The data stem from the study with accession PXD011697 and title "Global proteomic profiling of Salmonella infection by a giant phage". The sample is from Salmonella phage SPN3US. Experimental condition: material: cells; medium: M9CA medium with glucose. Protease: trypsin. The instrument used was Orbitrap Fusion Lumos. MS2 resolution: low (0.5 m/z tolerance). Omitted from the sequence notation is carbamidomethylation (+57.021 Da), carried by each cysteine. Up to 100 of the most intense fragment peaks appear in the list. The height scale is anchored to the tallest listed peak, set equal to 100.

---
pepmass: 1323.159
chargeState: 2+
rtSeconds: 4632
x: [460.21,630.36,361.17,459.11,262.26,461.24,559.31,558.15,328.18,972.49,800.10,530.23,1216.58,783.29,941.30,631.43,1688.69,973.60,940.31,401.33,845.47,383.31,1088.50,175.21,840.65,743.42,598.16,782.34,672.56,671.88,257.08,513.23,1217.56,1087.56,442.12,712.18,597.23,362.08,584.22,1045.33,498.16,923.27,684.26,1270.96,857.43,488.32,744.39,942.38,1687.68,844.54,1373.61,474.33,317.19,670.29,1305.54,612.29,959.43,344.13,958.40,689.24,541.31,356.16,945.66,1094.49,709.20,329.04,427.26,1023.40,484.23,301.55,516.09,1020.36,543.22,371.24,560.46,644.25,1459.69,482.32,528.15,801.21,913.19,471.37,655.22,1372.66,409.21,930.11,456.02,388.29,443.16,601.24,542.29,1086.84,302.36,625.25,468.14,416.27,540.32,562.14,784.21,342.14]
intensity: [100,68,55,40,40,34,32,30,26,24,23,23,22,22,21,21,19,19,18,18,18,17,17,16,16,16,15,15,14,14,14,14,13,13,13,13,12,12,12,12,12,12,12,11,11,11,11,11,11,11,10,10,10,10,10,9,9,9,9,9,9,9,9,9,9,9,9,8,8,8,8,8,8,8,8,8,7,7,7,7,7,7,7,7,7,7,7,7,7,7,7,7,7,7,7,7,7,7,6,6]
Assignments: y1 175.21 | y2 262.26 | y3 361.17 | y4 460.21 | y5 559.31 | y6 630.36 | y7 743.42 | y9 972.49 | y10 1087.56 | y11 1216.58 | y13 1372.66 | y14 1459.69 | y16 1687.68 | b4 328.18 | b5 459.11 | b6 558.15 | b9 857.43 | b10 958.40 | y3-NH3 344.13 | y6-H2O 612.29 | b5-NH3 442.12 | b6-H2O 540.32 | b7-NH3 655.22 | b8-H2O 782.34 | b8-NH3 783.29 | b10-H2O 940.31 | b10-NH3 941.30 | a6 530.23 | a7 644.25 | y5-H2O or b6-NH3 541.31 | y8 or y16++ 844.54 | y3 13C 362.08 | y4 13C 461.24 | y5 13C 560.46 | y6 13C 631.43 | b8-NH3 13C 784.21 | b10-NH3 13C 942.38 | y9 13C 973.60 | y11 13C 1217.56
First choice: AAGQMVNQGTPMSGVEDQTIAVVVSR 0.99
Modified residues: none; Molecular formula: C109H185N33O39S2; Matched intensity: 57%; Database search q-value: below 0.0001; From protein: Uncharacterized protein (SPN3US_0227, G5DEX0); Position in protein: 95-120; Organism: Salmonella phage; Measured neutral mass: 2644.303 Da